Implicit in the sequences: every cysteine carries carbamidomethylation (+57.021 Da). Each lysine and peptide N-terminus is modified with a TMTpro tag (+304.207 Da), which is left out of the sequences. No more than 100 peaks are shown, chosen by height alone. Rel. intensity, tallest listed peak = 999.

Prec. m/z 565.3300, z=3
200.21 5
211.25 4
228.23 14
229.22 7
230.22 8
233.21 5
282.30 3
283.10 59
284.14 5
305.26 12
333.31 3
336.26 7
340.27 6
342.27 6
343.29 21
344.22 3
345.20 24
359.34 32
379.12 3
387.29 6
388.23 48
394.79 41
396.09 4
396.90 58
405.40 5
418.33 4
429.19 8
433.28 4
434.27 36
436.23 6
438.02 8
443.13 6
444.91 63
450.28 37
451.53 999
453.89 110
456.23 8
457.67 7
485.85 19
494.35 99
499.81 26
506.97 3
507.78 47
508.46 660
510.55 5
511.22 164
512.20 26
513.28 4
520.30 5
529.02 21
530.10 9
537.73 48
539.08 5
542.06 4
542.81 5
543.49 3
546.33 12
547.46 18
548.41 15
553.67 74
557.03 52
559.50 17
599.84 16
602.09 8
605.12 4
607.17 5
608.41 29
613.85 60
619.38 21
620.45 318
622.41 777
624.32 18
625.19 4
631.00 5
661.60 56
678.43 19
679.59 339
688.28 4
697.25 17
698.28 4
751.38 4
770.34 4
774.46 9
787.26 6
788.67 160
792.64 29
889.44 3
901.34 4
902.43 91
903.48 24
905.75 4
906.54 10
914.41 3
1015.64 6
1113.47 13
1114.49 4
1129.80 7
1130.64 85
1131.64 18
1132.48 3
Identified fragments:
283.10: y2^2
394.79: b4^2
396.90: y4^2
434.27: b1
444.91: y5-H2O^2
451.53: y1
453.89: y5^2
508.46: b6^2
529.02: y7-H2O^2
557.03: b7-H2O^2
620.45: b2
622.41: b8^2
661.60: y3-H2O
679.59: y3
788.67: b4
792.64: y4
902.43: b5
903.48: b5 M+1
1130.64: b7
1131.64: b7 M+1
Best match: EWPANLDLK
Probability: 99%
Other possibilities: none found
Modified residues: only the fixed ones
Precursor error: -0.8 ppm
Matched intensity: 77%
Cleavages seen: 7 of 8
Organism: Mus musculus
Order taken from the database: P3-A4

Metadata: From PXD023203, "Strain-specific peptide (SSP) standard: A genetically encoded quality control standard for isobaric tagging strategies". Sample source (organism): Mus musculus. The digestion used trypsin. Instrument and fragmentation method: Orbitrap Eclipse, CID. MS2 resolution: low (0.5 m/z tolerance).